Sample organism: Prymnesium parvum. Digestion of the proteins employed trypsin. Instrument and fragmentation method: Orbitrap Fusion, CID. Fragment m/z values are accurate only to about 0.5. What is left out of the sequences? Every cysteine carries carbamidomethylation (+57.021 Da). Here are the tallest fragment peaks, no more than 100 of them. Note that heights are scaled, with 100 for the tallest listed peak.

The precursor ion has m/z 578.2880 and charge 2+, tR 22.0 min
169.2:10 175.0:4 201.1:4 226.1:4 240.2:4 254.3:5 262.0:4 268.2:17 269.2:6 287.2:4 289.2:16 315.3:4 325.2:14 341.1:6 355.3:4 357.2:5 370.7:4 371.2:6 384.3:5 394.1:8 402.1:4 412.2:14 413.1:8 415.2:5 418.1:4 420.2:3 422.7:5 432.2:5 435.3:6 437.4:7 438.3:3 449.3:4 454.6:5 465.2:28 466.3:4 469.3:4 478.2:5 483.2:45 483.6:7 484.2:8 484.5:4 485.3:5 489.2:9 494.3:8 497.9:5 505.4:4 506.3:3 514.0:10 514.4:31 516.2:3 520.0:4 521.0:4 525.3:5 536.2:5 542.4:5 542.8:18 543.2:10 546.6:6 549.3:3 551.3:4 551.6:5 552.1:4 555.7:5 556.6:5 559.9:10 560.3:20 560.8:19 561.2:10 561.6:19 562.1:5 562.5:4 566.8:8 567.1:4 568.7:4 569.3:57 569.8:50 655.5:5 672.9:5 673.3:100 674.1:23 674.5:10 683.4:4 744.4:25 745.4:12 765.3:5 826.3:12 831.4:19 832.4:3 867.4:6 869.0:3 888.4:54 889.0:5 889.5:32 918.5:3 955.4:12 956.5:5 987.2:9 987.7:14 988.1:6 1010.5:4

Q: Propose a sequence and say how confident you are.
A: APVGSAPSAEGGR, near certain, 99%

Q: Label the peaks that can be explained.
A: 289.2 y3 | 489.2 y5 | 673.3 y7 | 744.4 y8 | 831.4 y9 | 888.4 y10 | 494.3 y11^2+ | 542.8 y12^2+ | 169.2 b2 | 268.2 b3 | 325.2 b4 | 412.2 b5 | 483.2 b6 | 867.4 b10 | 465.2 b6-H2O | 240.2 a3 | 384.3 a5 | 569.3 precursor-H2O^2+ | 466.3 b6-H2O isotope | 745.4 y8 isotope | 832.4 y9 isotope